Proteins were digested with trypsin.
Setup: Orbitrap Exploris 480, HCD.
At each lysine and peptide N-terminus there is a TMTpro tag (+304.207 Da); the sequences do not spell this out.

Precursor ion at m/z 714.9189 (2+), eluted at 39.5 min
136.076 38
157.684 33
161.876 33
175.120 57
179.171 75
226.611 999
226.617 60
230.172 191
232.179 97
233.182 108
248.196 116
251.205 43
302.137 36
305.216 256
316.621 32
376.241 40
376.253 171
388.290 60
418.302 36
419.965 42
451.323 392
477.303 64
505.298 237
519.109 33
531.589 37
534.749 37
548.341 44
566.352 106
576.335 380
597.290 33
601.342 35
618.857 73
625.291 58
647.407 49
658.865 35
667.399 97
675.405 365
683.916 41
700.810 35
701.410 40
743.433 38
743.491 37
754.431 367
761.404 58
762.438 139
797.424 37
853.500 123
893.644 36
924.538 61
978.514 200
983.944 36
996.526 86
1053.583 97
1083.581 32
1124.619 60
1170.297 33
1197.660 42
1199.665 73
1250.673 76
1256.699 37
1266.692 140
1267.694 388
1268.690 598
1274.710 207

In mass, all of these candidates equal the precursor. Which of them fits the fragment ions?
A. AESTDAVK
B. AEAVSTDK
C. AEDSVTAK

Option B, AEAVSTDK.

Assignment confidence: confident
Fragment assignments:
305.22: whole tag
376.25: b_1
451.32: y_1
477.30: a_2
505.30: b_2
548.34: a_3
566.35: y_2
576.34: b_3
647.41: a_4
667.40: y_3
675.41: b_4
754.43: y_4
762.44: b_5
853.50: y_5
924.54: y_6
978.51: b_7
1053.58: y_7